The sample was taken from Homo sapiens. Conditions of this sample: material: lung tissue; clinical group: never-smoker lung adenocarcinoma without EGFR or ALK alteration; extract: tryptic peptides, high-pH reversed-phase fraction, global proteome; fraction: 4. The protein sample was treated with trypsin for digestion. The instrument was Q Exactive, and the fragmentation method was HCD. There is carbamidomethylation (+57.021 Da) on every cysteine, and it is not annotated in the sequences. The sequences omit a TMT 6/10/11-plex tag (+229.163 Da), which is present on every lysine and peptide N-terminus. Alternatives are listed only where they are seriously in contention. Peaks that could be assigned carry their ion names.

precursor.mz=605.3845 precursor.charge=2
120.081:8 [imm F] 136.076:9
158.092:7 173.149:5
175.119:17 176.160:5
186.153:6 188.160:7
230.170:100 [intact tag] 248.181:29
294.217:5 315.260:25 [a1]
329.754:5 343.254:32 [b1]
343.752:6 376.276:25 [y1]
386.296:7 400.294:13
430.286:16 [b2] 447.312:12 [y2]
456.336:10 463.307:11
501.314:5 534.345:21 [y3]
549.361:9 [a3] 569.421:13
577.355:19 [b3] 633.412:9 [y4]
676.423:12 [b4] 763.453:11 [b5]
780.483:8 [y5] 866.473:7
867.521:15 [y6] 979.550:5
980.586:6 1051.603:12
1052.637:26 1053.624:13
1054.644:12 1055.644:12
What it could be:
1) LSFVSAK	0.99
Chemical formula: C51[13C]8H98N10[15N]2O14
Calculated monoisotopic mass: 1208.7535 Da
Bond coverage: 6 of 6
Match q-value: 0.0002
Source protein: Nectin-2 (NECTIN2, Q92692)
Residues: 103-109
Order taken from the database: none